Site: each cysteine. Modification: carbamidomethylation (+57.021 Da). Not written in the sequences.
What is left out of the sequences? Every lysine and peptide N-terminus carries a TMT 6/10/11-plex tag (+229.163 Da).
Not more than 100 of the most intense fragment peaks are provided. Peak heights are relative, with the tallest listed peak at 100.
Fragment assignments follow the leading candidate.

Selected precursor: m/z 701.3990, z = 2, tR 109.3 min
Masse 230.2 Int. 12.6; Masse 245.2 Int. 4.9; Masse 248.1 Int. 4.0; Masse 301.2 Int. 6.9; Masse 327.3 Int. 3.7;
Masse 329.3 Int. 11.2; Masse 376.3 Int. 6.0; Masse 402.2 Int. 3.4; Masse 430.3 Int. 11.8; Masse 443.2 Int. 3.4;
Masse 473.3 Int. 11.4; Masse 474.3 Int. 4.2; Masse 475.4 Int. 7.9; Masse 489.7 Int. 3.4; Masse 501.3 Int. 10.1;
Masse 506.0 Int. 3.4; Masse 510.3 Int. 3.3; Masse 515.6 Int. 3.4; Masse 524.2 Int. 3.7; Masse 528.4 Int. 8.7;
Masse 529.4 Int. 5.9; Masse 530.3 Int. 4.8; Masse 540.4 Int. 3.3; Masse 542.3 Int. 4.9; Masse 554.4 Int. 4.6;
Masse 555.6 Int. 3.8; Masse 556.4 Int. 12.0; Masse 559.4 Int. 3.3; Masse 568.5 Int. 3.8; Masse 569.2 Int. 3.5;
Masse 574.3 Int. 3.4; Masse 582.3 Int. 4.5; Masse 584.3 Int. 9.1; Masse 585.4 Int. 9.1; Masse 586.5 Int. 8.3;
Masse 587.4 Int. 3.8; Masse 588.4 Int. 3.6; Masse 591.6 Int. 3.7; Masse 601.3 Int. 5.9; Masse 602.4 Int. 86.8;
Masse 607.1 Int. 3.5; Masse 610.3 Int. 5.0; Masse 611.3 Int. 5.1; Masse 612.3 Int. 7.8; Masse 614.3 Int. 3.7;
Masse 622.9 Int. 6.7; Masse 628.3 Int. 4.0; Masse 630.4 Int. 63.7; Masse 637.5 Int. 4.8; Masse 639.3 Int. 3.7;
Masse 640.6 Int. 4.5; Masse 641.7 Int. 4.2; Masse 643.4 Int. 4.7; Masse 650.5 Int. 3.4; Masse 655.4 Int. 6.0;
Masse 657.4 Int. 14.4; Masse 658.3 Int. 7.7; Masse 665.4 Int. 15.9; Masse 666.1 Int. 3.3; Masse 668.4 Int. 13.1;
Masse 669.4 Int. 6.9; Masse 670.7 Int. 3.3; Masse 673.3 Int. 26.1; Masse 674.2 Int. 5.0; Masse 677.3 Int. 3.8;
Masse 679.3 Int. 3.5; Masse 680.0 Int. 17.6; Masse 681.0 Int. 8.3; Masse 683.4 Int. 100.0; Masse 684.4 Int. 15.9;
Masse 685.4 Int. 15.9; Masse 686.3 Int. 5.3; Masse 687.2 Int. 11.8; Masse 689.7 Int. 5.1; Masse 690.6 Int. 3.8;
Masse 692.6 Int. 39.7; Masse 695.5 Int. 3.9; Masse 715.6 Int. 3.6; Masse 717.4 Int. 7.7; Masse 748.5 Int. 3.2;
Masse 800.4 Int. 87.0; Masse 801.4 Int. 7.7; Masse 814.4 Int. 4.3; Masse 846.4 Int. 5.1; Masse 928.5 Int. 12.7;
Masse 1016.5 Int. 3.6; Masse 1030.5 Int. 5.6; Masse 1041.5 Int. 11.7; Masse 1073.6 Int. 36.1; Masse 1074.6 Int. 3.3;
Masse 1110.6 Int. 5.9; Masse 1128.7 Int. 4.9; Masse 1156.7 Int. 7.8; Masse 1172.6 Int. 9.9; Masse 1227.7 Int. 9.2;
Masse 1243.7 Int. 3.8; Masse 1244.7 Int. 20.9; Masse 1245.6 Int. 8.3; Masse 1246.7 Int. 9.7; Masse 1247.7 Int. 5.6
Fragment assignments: 474.3: y4 | 602.4: y5 | 717.4: y6 | 846.4: y7 | 1016.5: y9 | 1073.6: y10 | 329.3: b1 | 443.2: b3 | 556.4: b4 | 800.4: b6 | 928.5: b7 | 1041.5: b8 | 1128.7: b9 | 1227.7: b10 | 584.3: y5-H2O | 1110.6: b9-H2O | 301.2: a1 | 528.4: a4 | 692.6: prec-H2O++ | 801.4: b6 13C | 1074.6: y10 13C
Best hit: VGGLEDQLSVR
Certainty: firm, 99%
Other contenders: none close
Elemental formula: C57[13C]4H105N16[15N]O20 | Monoisotopic mass: 1400.7826 Da | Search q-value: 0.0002 | Organism: Mus musculus | Order taken from the database: none

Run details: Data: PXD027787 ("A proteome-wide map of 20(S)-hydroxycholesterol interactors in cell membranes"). The sample analysed here came from Mus musculus. The proteins had been digested by trypsin. Note that fragmentation was by CID. Fragment masses are of low resolution, good to about 0.5 m/z.